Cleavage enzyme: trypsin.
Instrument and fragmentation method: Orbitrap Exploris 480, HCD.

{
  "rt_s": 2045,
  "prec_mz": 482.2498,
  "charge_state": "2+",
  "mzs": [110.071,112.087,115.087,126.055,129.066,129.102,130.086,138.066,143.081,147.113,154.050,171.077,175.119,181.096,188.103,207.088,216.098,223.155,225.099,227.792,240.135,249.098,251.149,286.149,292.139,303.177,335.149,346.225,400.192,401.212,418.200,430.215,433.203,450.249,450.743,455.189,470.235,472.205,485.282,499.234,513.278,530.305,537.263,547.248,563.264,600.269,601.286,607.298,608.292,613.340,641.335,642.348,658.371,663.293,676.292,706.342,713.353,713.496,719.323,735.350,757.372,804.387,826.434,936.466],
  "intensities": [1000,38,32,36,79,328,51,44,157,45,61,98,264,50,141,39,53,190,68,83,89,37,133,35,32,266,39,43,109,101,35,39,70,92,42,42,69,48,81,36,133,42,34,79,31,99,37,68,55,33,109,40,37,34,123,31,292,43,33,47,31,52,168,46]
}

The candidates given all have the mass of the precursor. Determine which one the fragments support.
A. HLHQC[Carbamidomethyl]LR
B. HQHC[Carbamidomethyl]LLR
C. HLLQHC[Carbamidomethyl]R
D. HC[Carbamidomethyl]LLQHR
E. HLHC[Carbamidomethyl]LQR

Choose C, HLLQHC[Carbamidomethyl]R. Matching the b and y ions to the spectrum gives 5 for A, 3 for B, 7 for C, 2 for D and 5 for E.

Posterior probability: 99%
Fragment assignments:
ion	m/z
H immonium	110.071
R-NH3 immonium	112.087
y1	175.119
a2	223.155
b2	251.149
y2	335.149
b3-H2O	346.225
y3-NH3	455.189
y3	472.205
y4	600.269
y5	713.353
y6	826.434
Probable co-eluting peptide: NRELQKEEDQR, charge 3, m/z 482.24; its peaks: y2 303.177, b3 400.192, b4 513.278, y4 547.248, b5 641.335, y5 676.292, y6 804.387